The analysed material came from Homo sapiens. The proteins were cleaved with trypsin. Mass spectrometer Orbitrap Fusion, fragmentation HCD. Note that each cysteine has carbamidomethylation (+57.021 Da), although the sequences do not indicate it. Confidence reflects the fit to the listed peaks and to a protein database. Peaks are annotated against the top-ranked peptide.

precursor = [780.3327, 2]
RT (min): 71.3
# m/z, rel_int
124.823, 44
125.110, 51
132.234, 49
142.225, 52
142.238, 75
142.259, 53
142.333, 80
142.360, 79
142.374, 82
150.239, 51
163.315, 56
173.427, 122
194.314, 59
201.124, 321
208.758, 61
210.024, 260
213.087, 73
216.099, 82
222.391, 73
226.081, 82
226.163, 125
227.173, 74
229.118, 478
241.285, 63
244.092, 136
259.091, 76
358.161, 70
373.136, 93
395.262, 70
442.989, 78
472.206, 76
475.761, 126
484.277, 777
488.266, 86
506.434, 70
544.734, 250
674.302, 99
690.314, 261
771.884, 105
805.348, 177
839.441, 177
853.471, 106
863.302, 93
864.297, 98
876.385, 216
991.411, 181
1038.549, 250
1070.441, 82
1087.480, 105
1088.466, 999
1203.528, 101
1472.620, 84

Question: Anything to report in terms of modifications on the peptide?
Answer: Yes, namely a heavy SILAC label on K14.

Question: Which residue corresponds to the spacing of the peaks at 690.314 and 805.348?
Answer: The distance between the peaks is 115.034, which fits the residue mass of aspartate (D), 115.027.

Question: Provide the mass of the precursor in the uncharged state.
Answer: (m/z − 1.00728) × 2 = 1558.651 Da.

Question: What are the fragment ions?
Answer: 226.163 [y2 +AK[+8.0142]], 488.266 [y4 +FD], 690.314 [y6 +SD], 805.348 [y7 +D], 876.385 [y8 +A], 991.411 [y9 +D], 1088.466 [y10 +P], 544.734 [y10 2+], 229.118 [b2 +VE], 358.161 [b3 +E], 472.206 [b4 +N], 1070.441 [y10-H2O], 201.124 [a2], 213.087 [int(PD)], 216.099 [int(EN-CO)], 226.081 [int(EN-H2O)], 244.092 [int(EN)], 259.091 [int(EE)], 373.136 [int(EEN)]

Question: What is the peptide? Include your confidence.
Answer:
#1 VEENPDADSDFDAK[+8.0142], 99%

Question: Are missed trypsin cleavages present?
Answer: No missed sites.

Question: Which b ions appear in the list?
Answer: b2, b3 and b4.

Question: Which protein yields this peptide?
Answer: Nuclear speckle splicing regulatory protein 1 (NSRP1, Q9H0G5), residues 240 to 253.

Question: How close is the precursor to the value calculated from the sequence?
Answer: The mass error is -0.4 ppm, as the calculated m/z is 780.3330.